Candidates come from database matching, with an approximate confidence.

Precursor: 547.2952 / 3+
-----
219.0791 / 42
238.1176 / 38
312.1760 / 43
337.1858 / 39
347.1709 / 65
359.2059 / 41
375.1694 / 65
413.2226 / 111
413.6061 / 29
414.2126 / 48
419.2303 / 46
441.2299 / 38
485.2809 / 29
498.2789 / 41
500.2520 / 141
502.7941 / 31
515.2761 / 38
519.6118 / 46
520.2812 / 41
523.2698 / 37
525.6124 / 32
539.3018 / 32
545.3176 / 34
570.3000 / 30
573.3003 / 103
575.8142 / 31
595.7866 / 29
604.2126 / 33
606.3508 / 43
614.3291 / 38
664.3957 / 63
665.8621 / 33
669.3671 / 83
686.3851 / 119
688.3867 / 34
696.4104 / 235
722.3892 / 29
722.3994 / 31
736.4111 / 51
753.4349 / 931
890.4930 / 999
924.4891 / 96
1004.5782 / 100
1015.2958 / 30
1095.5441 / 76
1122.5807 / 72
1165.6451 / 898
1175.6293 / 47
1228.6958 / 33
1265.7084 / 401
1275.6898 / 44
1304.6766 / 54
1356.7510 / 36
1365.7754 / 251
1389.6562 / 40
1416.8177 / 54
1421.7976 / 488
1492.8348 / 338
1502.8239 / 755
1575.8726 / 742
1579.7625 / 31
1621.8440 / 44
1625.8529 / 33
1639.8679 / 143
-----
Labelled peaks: b(2) = 219.0791; y(2) = 312.1760; a(4) = 347.1709; b(4) = 375.1694; y(3) = 413.2226; int YLH = 414.2126; int GVVY = 419.2303; y(14)+++ = 498.2789; b(6)-CH4SO = 573.3003; b(12)++ = 614.3291; b(7)-CH4SO = 686.3851; y(6) = 696.4104; y(7)-NH3 = 736.4111; y(7) = 753.4349; y(8) = 890.4930; y(11) = 1265.7084; y(13) = 1421.7976; y(14) = 1492.8348; parent = 1639.8679
Best hit: M(+15.99)AGVVYLHGIGITHR, 0.99
Mods: oxidation on M1; Formula: C73H118N22O19S; Intensity explained: 49%; Bond coverage: 8 of 14; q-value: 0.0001; Protein match: Serine/threonine-protein kinase Chk1 (Chek1, O35280); Protein positions: 115-129; Species: Mus musculus

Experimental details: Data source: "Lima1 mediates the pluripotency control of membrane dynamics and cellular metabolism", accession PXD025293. Sampled organism(s): Mus musculus. Recorded for this sample: treatment: proximity-dependent biotinylation of Lima1 interactors; extract: anti-biotin antibody enrichment of biotinylated peptides. enzyme=trypsin. The instrument used was timsTOF Pro. Fragment m/z values are singly charged equivalents where a charge could be assigned, and as recorded otherwise.